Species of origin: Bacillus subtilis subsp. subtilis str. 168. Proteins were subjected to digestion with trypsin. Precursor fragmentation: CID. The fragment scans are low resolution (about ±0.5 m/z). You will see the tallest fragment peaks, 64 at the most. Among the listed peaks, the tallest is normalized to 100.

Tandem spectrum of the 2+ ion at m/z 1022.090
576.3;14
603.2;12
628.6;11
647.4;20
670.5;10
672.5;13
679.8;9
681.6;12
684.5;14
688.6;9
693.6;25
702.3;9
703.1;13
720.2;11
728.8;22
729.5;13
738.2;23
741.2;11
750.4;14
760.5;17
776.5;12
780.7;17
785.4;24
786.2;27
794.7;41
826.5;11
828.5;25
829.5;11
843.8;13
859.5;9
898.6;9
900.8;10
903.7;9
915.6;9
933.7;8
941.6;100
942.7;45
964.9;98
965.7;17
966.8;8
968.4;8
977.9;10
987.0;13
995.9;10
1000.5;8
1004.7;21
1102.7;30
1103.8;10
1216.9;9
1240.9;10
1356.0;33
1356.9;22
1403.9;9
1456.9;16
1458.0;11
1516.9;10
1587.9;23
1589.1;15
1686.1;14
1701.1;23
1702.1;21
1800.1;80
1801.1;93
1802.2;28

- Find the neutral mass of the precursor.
  A neutral mass of 2042.165 Da follows from (m/z − 1.00728) × 2.

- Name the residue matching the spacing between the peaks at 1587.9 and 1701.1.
  Subtraction gives 113.2, which matches the residue mass of leucine or isoleucine (L/I) (113.1).

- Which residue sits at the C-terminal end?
  Lysine, written K.

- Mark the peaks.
  1102.7 → y10
964.9 → y18^2
828.5 → b8
941.6 → b9
1403.9 → b13
1516.9 → b14
1587.9 → b15
794.7 → b15^2
1701.1 → b16
1800.1 → b17
829.5 → b8 13C
942.7 → b9 13C
1103.8 → y10 13C
1589.1 → b15 13C
1702.1 → b16 13C
1801.1 → b17 13C

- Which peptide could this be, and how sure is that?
  DIGRSVSLLPTTYIAIVPK, 99%

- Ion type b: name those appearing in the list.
  b8, b9, b13, b14, b15, b16 and b17.

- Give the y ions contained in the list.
  y10 and y18.

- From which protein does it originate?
  Lactate utilization protein C (lutC, O32259), residues 160 to 178.

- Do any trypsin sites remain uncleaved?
  1, namely after R4.